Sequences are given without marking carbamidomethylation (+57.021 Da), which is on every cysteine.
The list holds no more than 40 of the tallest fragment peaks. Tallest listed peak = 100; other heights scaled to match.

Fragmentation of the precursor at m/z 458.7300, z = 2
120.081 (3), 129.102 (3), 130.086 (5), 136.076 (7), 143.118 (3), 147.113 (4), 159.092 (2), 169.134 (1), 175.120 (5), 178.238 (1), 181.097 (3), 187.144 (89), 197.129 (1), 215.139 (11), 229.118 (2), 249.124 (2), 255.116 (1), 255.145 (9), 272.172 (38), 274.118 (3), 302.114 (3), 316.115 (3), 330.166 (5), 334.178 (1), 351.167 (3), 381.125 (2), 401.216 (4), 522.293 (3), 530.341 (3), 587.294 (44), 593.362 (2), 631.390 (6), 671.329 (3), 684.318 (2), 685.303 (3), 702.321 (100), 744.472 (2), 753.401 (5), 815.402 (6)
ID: TLDWEPR 0.99
Chemical formula: C41H61N11O13
Precursor mass error: +0.5 ppm
Share of listed intensity explained: 82%
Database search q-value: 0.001
Protein: Ectonucleoside triphosphate diphosphohydrolase 5 isoform X1 (LOC113503203, A0A7E5WJK3)
Organism: Trichoplusia ni
Precursor neutral mass: 915.445 Da
Residues the ladder does not order: none
Peak assignments: y1 (175.120), y2 (272.172), y3 (401.216), y4 (587.294), y5 (702.321), y6 (815.402), b2 (215.139), b3 (330.166), y2-NH3 (255.145), y5-H2O (684.318), b2-H2O (197.129), a2 (187.144), internal LD (229.118), internal DW-CO (274.118), internal DW (302.114), immonium W (159.092)

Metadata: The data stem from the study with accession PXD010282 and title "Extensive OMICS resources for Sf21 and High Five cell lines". Species in the dataset: Spodoptera frugiperda and Trichoplusia ni. Sample conditions: strain: High Five; material: cells; extract: tryptic peptides, high pH reversed-phase prefractionated; method: MaxQuant Andromeda peak list, HCD FTMS. The peptides come from proteins digested with trypsin. Fragments with a clear isotope pattern were recalculated as singly charged ions.